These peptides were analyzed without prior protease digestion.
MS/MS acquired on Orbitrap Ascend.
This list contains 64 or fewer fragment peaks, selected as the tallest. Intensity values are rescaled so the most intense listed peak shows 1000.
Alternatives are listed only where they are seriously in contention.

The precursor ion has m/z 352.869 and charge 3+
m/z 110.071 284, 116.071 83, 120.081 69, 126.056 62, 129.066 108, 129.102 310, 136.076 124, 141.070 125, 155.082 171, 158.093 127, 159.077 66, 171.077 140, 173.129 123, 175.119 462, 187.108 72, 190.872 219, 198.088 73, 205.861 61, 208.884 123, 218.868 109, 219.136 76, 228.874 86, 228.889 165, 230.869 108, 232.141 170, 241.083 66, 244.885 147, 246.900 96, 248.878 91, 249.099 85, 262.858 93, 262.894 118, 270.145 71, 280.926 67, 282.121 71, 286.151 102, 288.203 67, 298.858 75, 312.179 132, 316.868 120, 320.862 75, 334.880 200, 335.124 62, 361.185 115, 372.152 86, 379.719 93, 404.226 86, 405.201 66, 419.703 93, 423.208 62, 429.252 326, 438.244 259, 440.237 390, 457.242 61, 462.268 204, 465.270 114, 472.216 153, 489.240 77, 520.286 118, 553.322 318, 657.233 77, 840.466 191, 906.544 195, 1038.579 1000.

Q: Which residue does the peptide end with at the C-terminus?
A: R = arginine.

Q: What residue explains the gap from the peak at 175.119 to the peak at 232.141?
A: Between the peaks lies a gap of 57.022, matching glycine (G), for which the residue mass is 57.021.

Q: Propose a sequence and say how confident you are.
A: QAVRIQEGR
Certainty: 0.99

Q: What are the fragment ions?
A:
mz,ion
175.119,y1+
232.141,y2+
361.185,y3+
489.240,y4+
379.719,y6++
429.252,y7++
158.093,y1-NH3+
472.216,y4-NH3+
840.466,y7-NH3+
438.244,b4-NH3+
219.136,b4-H2O++
404.226,b7-H2O++

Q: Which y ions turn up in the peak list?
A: y1, y2, y3, y4, y6 and y7.

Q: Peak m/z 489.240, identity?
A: Identity of m/z 489.240: y4+ - the last 4 residues (QEGR), charge 1+.